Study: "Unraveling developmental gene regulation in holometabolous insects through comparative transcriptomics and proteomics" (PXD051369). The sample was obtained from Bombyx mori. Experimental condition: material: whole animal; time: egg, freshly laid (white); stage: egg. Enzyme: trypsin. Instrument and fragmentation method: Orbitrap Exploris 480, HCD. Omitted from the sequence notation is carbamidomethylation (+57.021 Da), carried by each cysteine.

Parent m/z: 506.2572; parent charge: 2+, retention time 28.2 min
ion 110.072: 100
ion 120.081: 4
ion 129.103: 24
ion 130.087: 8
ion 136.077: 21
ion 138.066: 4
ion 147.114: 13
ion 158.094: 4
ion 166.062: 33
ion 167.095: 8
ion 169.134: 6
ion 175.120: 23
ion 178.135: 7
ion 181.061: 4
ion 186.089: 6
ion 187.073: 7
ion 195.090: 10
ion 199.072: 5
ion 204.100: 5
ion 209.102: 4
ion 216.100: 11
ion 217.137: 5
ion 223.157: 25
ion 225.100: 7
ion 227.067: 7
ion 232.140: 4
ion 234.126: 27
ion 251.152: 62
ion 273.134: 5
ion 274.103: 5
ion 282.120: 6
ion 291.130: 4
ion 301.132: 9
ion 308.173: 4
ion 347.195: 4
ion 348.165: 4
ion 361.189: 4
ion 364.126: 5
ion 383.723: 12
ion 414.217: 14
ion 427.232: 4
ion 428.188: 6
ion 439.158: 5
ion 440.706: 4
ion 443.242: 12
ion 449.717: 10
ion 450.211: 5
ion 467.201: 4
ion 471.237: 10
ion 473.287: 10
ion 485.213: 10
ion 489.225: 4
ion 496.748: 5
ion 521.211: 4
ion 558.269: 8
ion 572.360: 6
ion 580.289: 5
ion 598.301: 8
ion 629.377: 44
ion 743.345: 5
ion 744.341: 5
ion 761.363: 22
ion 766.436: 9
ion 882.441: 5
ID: LHYIGHSQG
Confidence: confident
Modifications: none; Calculated mass: 1010.4934 Da; Precursor error: +6.4 ppm; Specificity: one end was not made by the enzyme; Residues the ladder does not order: Q8-G9
What each peak is: 110.072 = immonium H, 251.152 = b2, 223.157 = a2, 761.363 = y7, 136.077 = immonium Y, 414.217 = b3, 216.100 = internal-SQ, 471.237 = internal-HYIG, 449.717 = y8^2, 195.090 = internal-GH, 485.213 = y5, 301.132 = internal-HY, 167.095 = internal-GH-CO, 598.301 = y6, 187.073 = y2-NH3, 225.100 = internal-HS, 282.120 = internal-GHS, 186.089 = y2-H2O, 428.188 = y4, 204.100 = y2, 744.341 = y7-NH3, 580.289 = y6-H2O, 274.103 = y3-NH3, 273.134 = internal-HY-CO, 743.345 = y7-H2O, 291.130 = y3, 308.173 = internal-IGH, 440.706 = y8-H2O^2, 467.201 = y5-H2O, 361.189 = b6^2